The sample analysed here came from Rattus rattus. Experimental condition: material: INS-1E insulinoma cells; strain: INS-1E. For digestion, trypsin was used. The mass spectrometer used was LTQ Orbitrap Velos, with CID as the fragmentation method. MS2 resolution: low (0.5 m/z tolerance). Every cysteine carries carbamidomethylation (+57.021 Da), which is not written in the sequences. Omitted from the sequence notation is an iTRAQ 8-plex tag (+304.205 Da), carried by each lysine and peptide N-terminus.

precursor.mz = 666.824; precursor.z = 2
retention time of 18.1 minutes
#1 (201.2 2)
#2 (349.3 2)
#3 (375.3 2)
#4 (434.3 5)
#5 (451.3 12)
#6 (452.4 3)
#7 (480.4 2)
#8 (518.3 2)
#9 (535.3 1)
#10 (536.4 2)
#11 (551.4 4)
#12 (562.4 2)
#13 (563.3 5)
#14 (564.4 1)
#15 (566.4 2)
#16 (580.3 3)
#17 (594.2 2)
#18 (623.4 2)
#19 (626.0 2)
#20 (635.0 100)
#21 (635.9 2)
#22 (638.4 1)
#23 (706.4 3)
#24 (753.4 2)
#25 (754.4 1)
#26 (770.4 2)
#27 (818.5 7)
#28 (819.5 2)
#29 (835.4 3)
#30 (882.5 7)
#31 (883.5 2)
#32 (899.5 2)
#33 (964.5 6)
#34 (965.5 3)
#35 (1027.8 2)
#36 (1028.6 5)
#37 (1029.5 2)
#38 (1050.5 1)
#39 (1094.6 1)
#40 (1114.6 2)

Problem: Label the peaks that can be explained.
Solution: y3 +YIR at 451.3, y4 +D at 566.4, y7 +EM[Oxidation]G at 899.5, b2 +EE at 563.3, b5 +M[Oxidation]GD at 882.5, y6-NH3 at 753.4, y3 iso1 at 452.4, b2 iso1 at 564.4, y6-NH3 iso1 at 754.4, b5 iso1 at 883.5

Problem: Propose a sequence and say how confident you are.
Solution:
- EEM[Oxidation]GDYIR (99%)

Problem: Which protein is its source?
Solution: Coiled-coil domain-containing protein 93 (Ccdc93, Q5BJT7, Rattus norvegicus), residues 132 to 139.

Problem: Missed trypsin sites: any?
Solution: None.

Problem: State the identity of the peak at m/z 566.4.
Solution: For m/z 566.4, the assignment is y4: the last 4 residues (DYIR), charge 1+.